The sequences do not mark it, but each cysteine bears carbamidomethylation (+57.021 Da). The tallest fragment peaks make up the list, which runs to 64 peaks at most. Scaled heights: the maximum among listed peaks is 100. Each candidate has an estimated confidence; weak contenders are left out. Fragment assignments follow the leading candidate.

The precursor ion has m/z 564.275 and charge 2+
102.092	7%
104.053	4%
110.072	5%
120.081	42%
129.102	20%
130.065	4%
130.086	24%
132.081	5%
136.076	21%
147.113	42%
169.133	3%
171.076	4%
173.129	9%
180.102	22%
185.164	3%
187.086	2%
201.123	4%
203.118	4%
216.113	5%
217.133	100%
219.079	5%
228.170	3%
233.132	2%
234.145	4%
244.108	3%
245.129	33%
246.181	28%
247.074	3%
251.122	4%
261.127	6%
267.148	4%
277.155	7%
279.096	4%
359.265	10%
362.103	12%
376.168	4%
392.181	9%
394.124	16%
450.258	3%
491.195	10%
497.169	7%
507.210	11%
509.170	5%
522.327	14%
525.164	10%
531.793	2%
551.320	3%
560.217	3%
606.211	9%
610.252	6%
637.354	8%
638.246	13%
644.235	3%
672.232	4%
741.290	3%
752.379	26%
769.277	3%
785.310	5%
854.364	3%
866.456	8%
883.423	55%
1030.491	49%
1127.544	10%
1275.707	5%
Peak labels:
147.113  y1 +K
246.181  y2 +V
359.265  y3 +L
522.327  y4 +Y
637.354  y5 +D
752.379  y6 +D
883.423  y7 +M
1030.491  y8 +F
245.129  b2 +PF
376.168  b3 +M
491.195  b4 +D
769.277  b6 +DY
129.102  y1-H2O
130.086  y1-NH3
228.170  y2-H2O
217.133  a2
741.290  a6
1127.544  prec
219.079  int. MD-CO
247.074  int. MD
277.155  int. YL
279.096  int. DY
362.103  int. MDD
392.181  int. DYL
394.124  int. DDY
507.210  int. DDYL
509.170  int. FMDD
525.164  int. MDDY
104.053  immonium M
120.081  immonium F
136.076  immonium Y
Candidate peptides: {"PFMDDYLVK": "99%"}
Mods: none
Chemical formula: C53H78N10O15S
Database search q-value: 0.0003
Protein match: Apolipoprotein A-Ib (apoa1b, A0A0R4IKF0)
Protein positions: 137-145

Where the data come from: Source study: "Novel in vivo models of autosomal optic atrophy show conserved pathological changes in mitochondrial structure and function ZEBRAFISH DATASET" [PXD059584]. Sample from Danio rerio. The sample: material: larval heads. Proteolysis was carried out with trypsin. Instrument = Q Exactive. Where isotope peaks gave a fragment's charge, it was converted to its singly charged m/z.